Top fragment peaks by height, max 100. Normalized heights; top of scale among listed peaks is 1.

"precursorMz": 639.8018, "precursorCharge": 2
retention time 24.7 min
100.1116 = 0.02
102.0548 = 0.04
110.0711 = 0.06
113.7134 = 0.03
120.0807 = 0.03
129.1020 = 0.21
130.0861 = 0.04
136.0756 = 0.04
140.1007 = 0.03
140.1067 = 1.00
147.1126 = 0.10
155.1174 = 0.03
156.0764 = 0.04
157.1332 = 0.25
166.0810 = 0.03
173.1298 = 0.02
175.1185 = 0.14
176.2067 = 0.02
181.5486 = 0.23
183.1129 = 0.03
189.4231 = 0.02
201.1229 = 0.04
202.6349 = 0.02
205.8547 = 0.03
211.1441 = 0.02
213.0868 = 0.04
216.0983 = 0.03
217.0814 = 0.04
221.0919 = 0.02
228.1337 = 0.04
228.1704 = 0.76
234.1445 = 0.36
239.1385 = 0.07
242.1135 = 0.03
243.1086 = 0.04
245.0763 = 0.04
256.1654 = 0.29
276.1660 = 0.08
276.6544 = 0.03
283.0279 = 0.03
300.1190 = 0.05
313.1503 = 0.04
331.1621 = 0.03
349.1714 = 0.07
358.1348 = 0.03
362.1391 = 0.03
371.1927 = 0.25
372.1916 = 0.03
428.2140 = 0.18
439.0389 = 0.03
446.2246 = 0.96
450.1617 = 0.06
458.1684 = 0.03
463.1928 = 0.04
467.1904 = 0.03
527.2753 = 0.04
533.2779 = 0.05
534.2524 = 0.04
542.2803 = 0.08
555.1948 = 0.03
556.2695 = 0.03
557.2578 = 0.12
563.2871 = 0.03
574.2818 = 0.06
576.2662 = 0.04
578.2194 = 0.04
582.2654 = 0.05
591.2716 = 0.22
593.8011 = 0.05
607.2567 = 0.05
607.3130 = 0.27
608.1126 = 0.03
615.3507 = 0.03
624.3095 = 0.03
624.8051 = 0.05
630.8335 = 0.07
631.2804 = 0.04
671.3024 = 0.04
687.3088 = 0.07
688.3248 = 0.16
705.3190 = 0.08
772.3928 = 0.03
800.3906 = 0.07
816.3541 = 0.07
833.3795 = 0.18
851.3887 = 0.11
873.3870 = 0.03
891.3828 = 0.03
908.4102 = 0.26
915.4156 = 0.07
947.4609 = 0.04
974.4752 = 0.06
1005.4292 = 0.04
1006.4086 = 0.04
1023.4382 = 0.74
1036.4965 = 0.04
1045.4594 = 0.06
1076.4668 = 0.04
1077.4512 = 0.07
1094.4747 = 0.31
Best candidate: K[Propionyl]ADGYNQPDSK
Estimated probability: 0.65
Alternatives: [Propionyl]-KADGYNQPDSK (0.25)
Precursor neutral mass: 1277.589 Da
Explained peaks for the first candidate: {"129.1020": "y1-H2O", "130.0861": "y1-NH3", "136.0756": "imm Y", "147.1126": "y1", "157.1332": "a1", "213.0868": "internal-PD", "221.0919": "internal-GY", "228.1704": "a2", "234.1445": "y2", "239.1385": "b2-NH3", "243.1086": "internal-NQ", "256.1654": "b2", "300.1190": "internal-PDS", "331.1621": "y3-H2O", "349.1714": "y3", "371.1927": "b3", "428.2140": "b4", "446.2246": "y4", "450.1617": "internal-DGYN", "463.1928": "internal-GYNQ", "556.2695": "y5-H2O", "557.2578": "y5-NH3", "574.2818": "y5", "591.2716": "b5", "671.3024": "y6-NH3", "687.3088": "b6-H2O", "688.3248": "y6", "705.3190": "b6", "816.3541": "b7-NH3", "833.3795": "b7", "851.3887": "y7", "891.3828": "y8-NH3", "908.4102": "y8", "1005.4292": "y9-H2O", "1006.4086": "y9-NH3", "1023.4382": "y9", "1045.4594": "b9", "1076.4668": "y10-H2O", "1077.4512": "y10-NH3", "1094.4747": "y10"}

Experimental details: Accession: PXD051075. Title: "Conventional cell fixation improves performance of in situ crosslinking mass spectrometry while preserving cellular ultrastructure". The study covers Escherichia coli and Homo sapiens. Recorded for this sample: strain: A549; material: cells; treatment: 4% formaldehyde fixation; dose: 1 mM labeling reagent; time: 30 min labeling; medium: Ham's F-12K with 10% FBS. Digestion enzyme: trypsin. Setup: Orbitrap Eclipse, HCD.